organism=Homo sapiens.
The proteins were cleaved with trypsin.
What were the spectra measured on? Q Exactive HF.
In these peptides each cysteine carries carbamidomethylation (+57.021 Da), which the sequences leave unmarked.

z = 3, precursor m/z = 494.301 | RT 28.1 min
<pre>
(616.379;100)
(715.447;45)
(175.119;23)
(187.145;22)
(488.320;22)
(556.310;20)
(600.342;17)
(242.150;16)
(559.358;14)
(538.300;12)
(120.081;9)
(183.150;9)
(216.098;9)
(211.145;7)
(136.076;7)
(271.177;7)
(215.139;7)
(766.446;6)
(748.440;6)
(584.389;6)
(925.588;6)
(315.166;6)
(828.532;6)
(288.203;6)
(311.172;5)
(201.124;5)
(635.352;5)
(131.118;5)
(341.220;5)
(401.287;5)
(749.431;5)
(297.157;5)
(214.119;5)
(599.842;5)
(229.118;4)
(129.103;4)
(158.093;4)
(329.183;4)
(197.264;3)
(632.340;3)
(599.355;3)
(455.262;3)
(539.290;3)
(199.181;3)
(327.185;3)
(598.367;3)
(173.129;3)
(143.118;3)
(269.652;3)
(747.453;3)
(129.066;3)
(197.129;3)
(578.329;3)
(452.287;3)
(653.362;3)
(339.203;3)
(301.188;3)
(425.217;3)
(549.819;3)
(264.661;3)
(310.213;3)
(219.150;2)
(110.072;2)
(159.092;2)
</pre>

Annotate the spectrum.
{"int GA": 129.066, "y1-17": 158.093, "int SL-28": 173.129, "y1": 175.119, "int PL-28": 183.150, "int SL": 201.124, "int PL": 211.145, "int VN": 214.119, "int NT": 216.098, "b2": 242.150, "y2-17": 271.177, "y2": 288.203, "int VNT-18": 297.157, "int PLV": 310.213, "int VNT": 315.166, "int GASL": 329.183, "b3": 341.220, "y3": 401.287, "b4": 455.262, "y4": 488.320, "b5-18": 538.300, "b5": 556.310, "y5": 559.358, "y6-18": 598.367, "y6-17": 599.355, "y6": 616.379, "b6-18": 635.352, "b6": 653.362, "y7": 715.447, "b7-18": 748.440, "b7": 766.446, "y8": 828.532, "y9": 925.588}

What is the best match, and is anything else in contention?
LQVNTPLVGASLLR
Probability: 99%

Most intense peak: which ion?
m/z 616.379 = y6; the last 6 residues (GASLLR), charge 1+.